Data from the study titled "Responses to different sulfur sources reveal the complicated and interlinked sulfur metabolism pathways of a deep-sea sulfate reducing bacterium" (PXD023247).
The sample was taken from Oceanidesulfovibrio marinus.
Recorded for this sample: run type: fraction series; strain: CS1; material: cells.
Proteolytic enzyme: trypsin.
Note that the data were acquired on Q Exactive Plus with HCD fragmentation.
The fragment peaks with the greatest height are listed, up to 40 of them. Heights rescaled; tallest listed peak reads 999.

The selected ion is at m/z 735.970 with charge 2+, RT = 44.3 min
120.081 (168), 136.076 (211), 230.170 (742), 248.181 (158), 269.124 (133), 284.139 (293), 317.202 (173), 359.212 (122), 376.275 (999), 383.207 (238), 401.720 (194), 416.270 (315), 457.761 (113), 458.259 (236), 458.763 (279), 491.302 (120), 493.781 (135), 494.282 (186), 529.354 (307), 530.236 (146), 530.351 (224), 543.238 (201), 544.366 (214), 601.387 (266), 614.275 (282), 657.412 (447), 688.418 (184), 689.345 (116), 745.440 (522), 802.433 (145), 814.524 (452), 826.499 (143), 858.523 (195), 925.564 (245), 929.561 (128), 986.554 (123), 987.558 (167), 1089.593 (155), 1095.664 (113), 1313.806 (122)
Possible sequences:
#1 (tmt)-SVIQPLLDK(tmt)	0.99
Chemical formula: C62[13C]8H121N13[15N]2O18
Theoretical neutral mass: 1469.9223 Da
Intensity explained: 38%
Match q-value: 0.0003
From protein: Uncharacterized protein (DQK91_04130, A0A6P1ZL79)
Protein's organism: Oceanidesulfovibrio marinus
Residues the ladder does not order: P5-L7
Labelled peaks: intact tag 230.170, b1 317.202, y1 376.275, b2 416.270, y2 491.302, b3 529.354, b4 657.412, y5 814.524, b8 1095.664